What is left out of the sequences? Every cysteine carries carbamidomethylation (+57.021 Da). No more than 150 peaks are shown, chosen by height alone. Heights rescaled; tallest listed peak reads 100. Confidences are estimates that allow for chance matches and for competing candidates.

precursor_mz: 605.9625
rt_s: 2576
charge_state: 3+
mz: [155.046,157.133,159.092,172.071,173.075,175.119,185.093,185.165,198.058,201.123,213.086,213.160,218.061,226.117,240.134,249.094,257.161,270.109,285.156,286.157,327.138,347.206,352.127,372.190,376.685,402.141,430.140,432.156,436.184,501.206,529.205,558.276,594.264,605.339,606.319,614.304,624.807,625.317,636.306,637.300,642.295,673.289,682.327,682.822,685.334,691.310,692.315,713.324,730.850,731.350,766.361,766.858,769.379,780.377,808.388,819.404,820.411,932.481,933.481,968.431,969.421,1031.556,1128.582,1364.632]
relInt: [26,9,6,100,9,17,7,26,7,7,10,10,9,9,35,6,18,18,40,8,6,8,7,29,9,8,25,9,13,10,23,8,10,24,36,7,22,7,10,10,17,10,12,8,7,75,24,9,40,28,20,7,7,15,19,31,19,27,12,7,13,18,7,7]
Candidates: {"GNIAPDGCVIKPSACEK": "secure"}
Modified residues: only the fixed ones | Chemical formula: C75H126N22O26S2 | Matched intensity: 66% | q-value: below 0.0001 | Protein match: Dihydroxy-acid dehydratase (Rmet_5271, Q1LCJ6) | Position in protein: 401-417 | Species: Cupriavidus metallidurans | Precursor neutral mass: 1814.866 Da | Residues whose order the peaks leave open: G1-N2, G7-C8, S13-A14, C15-K17
Explained peaks: 436.184 y3 | 594.264 y5 | 691.310 y6 | 819.404 y7 | 932.481 y8 | 1031.556 y9 | 624.807 y11 2+ | 682.327 y12 2+ | 730.850 y13 2+ | 766.361 y14 2+ | 172.071 b2 | 285.156 b3 | 673.289 y6-H2O | 155.046 b2-NH3 | 257.161 a3 | 185.093 int PS | 185.165 int VI-CO | 213.086 int PD | 213.160 int VI | 218.061 int GC | 270.109 int PDG | 430.140 int PDGC | 432.156 int DGCV | 529.205 int PDGCV | 642.295 int PDGCVI | 173.075 b2 iso1 | 286.157 b3 iso1 | 692.315 y6 iso1 | 731.350 y13 2+ iso1 | 766.858 y14 2+ iso1 | 820.411 y7 iso1 | 933.481 y8 iso1

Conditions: Taxonomy: Cupriavidus metallidurans CH34. Recorded for this sample: medium: Tris-buffered mineral salt medium with sodium gluconate. Digestion of the proteins employed trypsin. Acquired on Orbitrap Exploris 480 with HCD.